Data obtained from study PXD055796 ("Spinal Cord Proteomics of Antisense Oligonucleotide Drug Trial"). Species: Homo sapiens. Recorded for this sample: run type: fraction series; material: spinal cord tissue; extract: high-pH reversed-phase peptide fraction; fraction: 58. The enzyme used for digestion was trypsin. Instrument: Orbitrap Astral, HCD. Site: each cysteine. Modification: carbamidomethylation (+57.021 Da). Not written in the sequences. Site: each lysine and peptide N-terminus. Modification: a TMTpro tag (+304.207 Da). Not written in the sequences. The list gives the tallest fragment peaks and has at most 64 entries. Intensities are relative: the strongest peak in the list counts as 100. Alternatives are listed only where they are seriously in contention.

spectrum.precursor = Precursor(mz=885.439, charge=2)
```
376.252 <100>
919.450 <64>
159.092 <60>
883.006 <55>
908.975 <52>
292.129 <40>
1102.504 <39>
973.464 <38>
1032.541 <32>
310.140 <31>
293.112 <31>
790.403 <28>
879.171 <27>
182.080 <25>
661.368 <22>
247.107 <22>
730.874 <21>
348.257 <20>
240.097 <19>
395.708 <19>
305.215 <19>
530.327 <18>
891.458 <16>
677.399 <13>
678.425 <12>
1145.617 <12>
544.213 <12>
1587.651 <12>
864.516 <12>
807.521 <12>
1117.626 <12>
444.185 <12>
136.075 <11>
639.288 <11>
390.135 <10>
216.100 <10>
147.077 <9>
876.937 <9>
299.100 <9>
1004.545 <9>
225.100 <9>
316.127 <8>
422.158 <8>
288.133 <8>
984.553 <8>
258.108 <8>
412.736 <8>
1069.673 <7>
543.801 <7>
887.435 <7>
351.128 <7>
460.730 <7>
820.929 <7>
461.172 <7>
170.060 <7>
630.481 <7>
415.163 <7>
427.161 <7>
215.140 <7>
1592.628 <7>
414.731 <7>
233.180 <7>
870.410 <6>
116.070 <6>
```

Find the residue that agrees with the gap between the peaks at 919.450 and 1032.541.
The gap amounts to 113.091; the matching residue is leucine or isoleucine (L/I) at residue mass 113.084.

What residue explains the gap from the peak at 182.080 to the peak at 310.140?
The residue matching the gap of 128.060 is glutamine (Q), residue mass 128.059.

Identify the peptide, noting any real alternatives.
APGMEELIWEQY, almost certain, 99%

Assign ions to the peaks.
182.080 y1 +Y
310.140 y2 +Q
376.252 b1 +A
530.327 b3 +PG
661.368 b4 +M
790.403 b5 +E
919.450 b6 +E
1032.541 b7 +L
1145.617 b8 +I
292.129 y2-H2O
293.112 y2-NH3
422.158 y3-NH3
348.257 a1
891.458 a6
1004.545 a7
1117.626 a8
876.937 p-NH3++
240.097 int EQ-H2O
258.108 int EQ
288.133 int WE-CO
316.127 int WE
390.135 int MEE
415.163 int PGME
444.185 int WEQ
136.075 Y immonium
159.092 W immonium
305.215 whole tag